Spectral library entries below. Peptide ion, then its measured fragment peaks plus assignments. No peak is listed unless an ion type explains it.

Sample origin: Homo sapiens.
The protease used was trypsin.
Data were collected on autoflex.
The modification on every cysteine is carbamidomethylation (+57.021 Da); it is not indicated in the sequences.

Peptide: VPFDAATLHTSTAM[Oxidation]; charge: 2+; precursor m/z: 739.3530
pic 425.169 / 11 [y4]
pic 526.217 / 19 [y5]
pic 570.784 / 11 [b11++]
pic 601.298 / 9 [b6]
pic 612.314 / 8 [b12-H2O++]
pic 621.310 / 12 [b12++]
pic 647.820 / 20 [b13-H2O++]
pic 656.822 / 9 [b13++]
pic 663.277 / 32 [y6]
pic 680.811 / 10 [y13-H2O++]
pic 689.815 / 100 [y13++]
pic 707.352 / 28 [p-CH4SO++]
pic 730.349 / 35 [p-H2O++]
pic 877.412 / 23 [y8]
pic 948.440 / 26 [y9]
pic 1019.477 / 11 [y10]
pic 1134.512 / 30 [y11]
pic 1281.576 / 12 [y12]
Assignment confidence: 0.99

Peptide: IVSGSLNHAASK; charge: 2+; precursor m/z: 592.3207
pic 213.160 / 6 [b2]
pic 357.207 / 3 [b4]
pic 486.247 / 19 [y10++]
pic 513.274 / 11 [y5]
pic 526.774 / 5 [y11-H2O++]
pic 535.781 / 12 [y11++]
pic 583.323 / 3 [p-H2O++]
pic 627.321 / 6 [y6]
pic 740.402 / 11 [y7]
pic 809.432 / 3 [y8-H2O]
pic 827.434 / 8 [y8]
pic 879.459 / 4 [b9]
pic 884.457 / 26 [y9]
pic 950.496 / 3 [b10]
pic 953.482 / 8 [y10-H2O]
pic 954.465 / 9 [y10-NH3]
pic 971.487 / 100 [y10]
pic 1052.551 / 3 [y11-H2O]
pic 1070.561 / 10 [y11]
Assignment confidence: 0.99